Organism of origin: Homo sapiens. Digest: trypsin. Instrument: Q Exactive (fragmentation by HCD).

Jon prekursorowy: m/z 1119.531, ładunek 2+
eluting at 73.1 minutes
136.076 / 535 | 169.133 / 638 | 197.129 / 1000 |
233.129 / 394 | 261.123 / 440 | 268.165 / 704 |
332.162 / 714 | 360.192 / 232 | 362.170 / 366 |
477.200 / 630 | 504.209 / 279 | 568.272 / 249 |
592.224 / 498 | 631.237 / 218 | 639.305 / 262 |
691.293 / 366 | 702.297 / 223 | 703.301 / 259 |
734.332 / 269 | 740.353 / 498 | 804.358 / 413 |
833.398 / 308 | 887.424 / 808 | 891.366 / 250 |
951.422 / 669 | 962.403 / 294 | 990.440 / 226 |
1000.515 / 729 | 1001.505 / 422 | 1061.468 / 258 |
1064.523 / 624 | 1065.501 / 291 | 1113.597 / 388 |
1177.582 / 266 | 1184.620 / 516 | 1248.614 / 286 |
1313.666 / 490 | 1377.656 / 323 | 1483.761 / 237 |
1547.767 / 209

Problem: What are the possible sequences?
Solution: VPYTDDGLEAIIFTAQGDM(+15.99)R(+10.01)
Estimated probability: 99%

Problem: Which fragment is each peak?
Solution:
136.076,immonium Y
169.133,a2
197.129,b2
233.129,internal PY-CO
261.123,internal PY
268.165,y2-CH4SO
332.162,y2
360.192,b3
362.170,internal PYT
477.200,internal PYTD
504.209,y4
568.272,y5-CH4SO
592.224,internal PYTDD
639.305,y6-CH4SO
691.293,b6
703.301,y6
740.353,y7-CH4SO
804.358,y7
887.424,y8-CH4SO
951.422,y8
990.440,b9
1061.468,b10
1064.523,y9
1113.597,y10-CH4SO
1177.582,y10
1184.620,y11-CH4SO
1248.614,y11
1313.666,y12-CH4SO
1377.656,y12
1547.767,y14

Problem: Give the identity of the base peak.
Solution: Peak at m/z 197.129, assigned b2: the first 2 residues (VP), charge 1+.

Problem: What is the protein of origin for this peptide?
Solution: Replication factor C subunit 2 (RFC2, P35250), residues 211 to 230.